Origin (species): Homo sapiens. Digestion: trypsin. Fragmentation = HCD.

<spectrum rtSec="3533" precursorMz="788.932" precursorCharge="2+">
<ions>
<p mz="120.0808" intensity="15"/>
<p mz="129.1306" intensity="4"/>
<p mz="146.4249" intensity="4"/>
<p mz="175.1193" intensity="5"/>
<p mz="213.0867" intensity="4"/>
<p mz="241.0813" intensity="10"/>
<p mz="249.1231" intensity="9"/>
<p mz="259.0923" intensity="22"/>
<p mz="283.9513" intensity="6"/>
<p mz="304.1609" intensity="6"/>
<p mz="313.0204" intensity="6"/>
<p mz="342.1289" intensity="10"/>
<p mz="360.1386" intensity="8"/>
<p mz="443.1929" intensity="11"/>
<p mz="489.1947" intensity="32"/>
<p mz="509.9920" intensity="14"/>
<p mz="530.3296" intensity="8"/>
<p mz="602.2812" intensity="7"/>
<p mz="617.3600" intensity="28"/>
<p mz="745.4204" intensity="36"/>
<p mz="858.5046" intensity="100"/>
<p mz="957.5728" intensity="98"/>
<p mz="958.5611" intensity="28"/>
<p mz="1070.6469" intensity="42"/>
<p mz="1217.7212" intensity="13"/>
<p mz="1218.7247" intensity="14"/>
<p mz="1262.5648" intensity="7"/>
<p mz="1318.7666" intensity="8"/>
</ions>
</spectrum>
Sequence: EETFLVLQSLLER
Confidence in the match: very strong
Molecular formula: C71H117N17O23 | Calculated monoisotopic mass: 1575.8508 Da | Share of listed intensity explained: 85% | Backbone bonds with an ion: 10 of 12 | Neutral mass: 1575.849 Da
Peaks accounted for:
y7: 858.5046
y8: 957.5728
y9: 1070.6469
y6: 745.4204
b4-H2O: 489.1947
y5: 617.3600
b2: 259.0923
immonium F: 120.0808
y10 iso1: 1218.7247
y10: 1217.7212
b3-H2O: 342.1289
b2-H2O: 241.0813
int. TF: 249.1231
y4: 530.3296
y11: 1318.7666
b3: 360.1386
b5-H2O: 602.2812
y2: 304.1609
y1: 175.1193